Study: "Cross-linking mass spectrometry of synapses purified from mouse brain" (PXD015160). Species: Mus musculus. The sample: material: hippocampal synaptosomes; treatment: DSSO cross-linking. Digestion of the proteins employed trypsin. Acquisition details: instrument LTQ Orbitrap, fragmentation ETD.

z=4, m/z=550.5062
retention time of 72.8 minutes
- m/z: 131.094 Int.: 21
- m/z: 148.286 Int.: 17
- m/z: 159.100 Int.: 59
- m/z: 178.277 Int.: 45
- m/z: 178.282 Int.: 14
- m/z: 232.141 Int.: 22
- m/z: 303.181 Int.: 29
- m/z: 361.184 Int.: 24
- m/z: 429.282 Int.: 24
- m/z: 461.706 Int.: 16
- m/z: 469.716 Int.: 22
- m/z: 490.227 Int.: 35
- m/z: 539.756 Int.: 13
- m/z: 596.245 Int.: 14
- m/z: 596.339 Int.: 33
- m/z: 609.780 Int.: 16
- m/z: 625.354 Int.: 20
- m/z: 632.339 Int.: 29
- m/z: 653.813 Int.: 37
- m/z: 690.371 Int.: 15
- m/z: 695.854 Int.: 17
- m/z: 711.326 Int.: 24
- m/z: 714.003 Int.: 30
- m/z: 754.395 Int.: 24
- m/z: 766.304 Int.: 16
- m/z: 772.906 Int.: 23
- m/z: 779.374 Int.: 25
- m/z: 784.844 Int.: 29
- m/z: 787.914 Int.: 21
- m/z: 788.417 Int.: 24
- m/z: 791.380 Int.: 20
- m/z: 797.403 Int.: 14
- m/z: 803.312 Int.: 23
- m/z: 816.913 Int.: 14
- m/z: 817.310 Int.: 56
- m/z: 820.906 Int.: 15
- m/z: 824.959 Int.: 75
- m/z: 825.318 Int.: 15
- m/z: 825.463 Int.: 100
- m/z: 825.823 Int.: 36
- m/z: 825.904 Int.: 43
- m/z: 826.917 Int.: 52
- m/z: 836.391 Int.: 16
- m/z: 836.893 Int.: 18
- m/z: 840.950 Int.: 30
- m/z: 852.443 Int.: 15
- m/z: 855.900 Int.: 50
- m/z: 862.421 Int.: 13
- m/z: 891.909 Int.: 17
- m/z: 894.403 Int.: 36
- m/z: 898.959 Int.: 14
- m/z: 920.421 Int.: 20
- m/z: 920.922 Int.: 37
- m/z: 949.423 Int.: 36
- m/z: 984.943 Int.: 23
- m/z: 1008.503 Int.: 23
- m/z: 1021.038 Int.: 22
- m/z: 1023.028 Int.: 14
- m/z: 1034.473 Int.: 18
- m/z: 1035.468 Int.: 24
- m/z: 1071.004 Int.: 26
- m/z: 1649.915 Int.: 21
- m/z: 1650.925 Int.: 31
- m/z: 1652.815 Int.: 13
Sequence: WVDLTM[+15.9949]DDIRRM[+15.9949]EEETK
Confidence in the match: confident, 99%
Modified residues: oxidation on M6 and oxidation on M12
Precursor error: -1.2 ppm
Bonds covered: 13 of 16
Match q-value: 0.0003
Protein: Phosphatidylinositol transfer protein alpha isoform (Pitpna, P53810)
Measured neutral mass: 2197.996 Da
Assignments: 131.094 (z1), 232.141 (z2), 361.184 (z3), 490.227 (z4), 766.304 (z6), 461.706 (z7^2+), 539.756 (z8^2+), 653.813 (z10^2+), 711.326 (z11^2+), 784.844 (z12^2+), 891.909 (z14^2+), 949.423 (z15^2+), 303.181 (c2), 632.339 (c5), 779.374 (c6), 894.403 (c7), 791.380 (c12^2+), 855.900 (c13^2+), 920.421 (c14^2+), 984.943 (c15^2+), 1035.468 (c16^2+), 920.922 (c14^2+ M+1)